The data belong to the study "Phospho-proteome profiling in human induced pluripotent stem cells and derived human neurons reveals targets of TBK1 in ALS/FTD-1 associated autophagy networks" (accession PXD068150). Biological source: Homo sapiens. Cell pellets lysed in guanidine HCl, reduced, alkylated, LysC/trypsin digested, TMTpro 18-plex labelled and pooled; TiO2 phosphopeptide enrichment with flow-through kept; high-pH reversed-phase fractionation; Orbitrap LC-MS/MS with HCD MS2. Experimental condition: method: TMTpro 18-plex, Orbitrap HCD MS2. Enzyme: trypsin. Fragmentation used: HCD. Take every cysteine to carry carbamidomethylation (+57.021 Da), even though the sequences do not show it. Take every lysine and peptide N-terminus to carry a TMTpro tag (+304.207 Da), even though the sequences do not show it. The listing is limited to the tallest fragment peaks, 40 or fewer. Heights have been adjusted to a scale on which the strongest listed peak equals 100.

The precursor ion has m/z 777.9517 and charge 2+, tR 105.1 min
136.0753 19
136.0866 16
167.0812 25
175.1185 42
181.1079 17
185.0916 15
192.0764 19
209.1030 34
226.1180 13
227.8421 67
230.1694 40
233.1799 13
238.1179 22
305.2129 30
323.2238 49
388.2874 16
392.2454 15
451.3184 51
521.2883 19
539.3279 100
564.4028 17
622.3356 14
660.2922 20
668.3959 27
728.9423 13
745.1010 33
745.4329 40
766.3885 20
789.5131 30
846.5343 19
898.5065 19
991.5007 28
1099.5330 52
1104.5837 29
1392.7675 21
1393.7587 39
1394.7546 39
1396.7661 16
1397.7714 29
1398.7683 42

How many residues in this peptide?
9 residues in total.

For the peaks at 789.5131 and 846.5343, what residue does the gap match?
Taking the difference yields 57.0212, in agreement with glycine (G), residue mass 57.0215.

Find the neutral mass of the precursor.
It is 1553.889 Da, since (m/z − 1.00728) × 2 gives that value.

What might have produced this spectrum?
SETSGPQIK (confidence 99%)

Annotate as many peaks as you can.
whole tag (305.2129), b1 (392.2454), y1 (451.3184), b2 (521.2883), y2 (564.4028), b3 (622.3356), b5 (766.3885), y4 (789.5131), y5 (846.5343), b7 (991.5007), b8 (1104.5837)

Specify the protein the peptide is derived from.
Nuclear migration protein nudC (NUDC, Q9Y266), residues 97 to 105.

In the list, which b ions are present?
b1, b2, b3, b5, b7 and b8.

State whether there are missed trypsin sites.
There are none.